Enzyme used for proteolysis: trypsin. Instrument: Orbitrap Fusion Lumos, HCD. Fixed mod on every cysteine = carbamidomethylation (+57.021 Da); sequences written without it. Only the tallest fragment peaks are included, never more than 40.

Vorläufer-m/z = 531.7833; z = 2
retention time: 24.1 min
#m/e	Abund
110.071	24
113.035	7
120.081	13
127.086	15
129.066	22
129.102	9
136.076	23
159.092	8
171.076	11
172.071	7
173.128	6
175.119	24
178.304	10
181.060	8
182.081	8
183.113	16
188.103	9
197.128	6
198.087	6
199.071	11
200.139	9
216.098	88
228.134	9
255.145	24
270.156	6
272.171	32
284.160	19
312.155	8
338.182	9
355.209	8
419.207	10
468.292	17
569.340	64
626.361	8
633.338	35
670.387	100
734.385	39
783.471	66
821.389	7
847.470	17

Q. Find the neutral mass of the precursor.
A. Applying (m/z − 1.00728) × 2 yields 1061.552 Da.

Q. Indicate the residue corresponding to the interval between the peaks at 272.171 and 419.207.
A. For a gap of 147.036, the match is methionine (M) with oxidation, with residue mass 147.035.

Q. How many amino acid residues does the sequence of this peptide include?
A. Length: 9 residues.

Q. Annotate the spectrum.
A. 175.119 -> y1 +R; 272.171 -> y2 +P; 419.207 -> y3 +M(+15.99); 633.338 -> y5 +TL; 734.385 -> y6 +T; 847.470 -> y7 +L; 216.098 -> b2 +TN; 255.145 -> y2-NH3; 355.209 -> y3-CH4SO; 468.292 -> y4-CH4SO; 569.340 -> y5-CH4SO; 670.387 -> y6-CH4SO; 783.471 -> y7-CH4SO; 198.087 -> b2-H2O; 199.071 -> b2-NH3; 312.155 -> b3-NH3; 188.103 -> a2

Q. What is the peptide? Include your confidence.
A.
- TNLTTLM(+15.99)PR (firm)

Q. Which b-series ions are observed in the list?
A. b2.

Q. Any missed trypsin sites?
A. No.

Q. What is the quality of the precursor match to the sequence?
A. m/z (calc) = 531.7842; error = -1.8 ppm.